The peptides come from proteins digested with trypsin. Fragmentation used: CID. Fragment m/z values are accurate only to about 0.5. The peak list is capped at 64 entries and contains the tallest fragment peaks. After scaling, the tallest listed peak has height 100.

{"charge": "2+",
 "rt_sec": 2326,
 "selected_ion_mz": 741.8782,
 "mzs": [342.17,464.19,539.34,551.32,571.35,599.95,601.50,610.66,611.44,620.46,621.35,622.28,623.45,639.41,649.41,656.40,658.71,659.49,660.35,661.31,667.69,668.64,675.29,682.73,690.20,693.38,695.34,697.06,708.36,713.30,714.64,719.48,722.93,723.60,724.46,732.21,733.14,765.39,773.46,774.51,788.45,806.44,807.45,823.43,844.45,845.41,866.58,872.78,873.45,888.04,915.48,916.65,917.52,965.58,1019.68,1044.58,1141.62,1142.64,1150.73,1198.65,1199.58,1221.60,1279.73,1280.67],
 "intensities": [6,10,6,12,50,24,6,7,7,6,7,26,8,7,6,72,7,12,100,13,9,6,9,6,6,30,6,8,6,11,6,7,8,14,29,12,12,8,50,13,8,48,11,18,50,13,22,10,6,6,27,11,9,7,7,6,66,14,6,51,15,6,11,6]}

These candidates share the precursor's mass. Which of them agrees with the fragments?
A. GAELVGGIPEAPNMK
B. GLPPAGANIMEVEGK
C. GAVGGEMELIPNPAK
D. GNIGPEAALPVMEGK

The answer is D. Count of matched b and y ions: 2 for A, 4 for B, 8 for C and 18 for D.

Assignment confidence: 0.99
Peak labels:
| m/z | ion |
|---|---|
| 342.17 | b4 |
| 464.19 | y4 |
| 551.32 | b6-NH3 |
| 571.35 | y11^2 |
| 599.95 | y12^2 |
| 621.35 | b7-H2O |
| 622.28 | b7-NH3 |
| 623.45 | b7-NH3 M+1 |
| 639.41 | b7 |
| 656.40 | y13^2 |
| 660.35 | y6 |
| 661.31 | y6 M+1 |
| 693.38 | b8-NH3 |
| 713.30 | y14^2 |
| 773.46 | y7 |
| 774.51 | y7 M+1 |
| 806.44 | b9-NH3 |
| 807.45 | b9-NH3 M+1 |
| 823.43 | b9 |
| 844.45 | y8 |
| 845.41 | y8 M+1 |
| 915.48 | y9 |
| 916.65 | y9 M+1 |
| 1019.68 | b11 |
| 1044.58 | y10 |
| 1141.62 | y11 |
| 1142.64 | y11 M+1 |
| 1150.73 | b12 |
| 1198.65 | y12 |
| 1199.58 | y12 M+1 |
| 1279.73 | b13 |
| 1280.67 | b13 M+1 |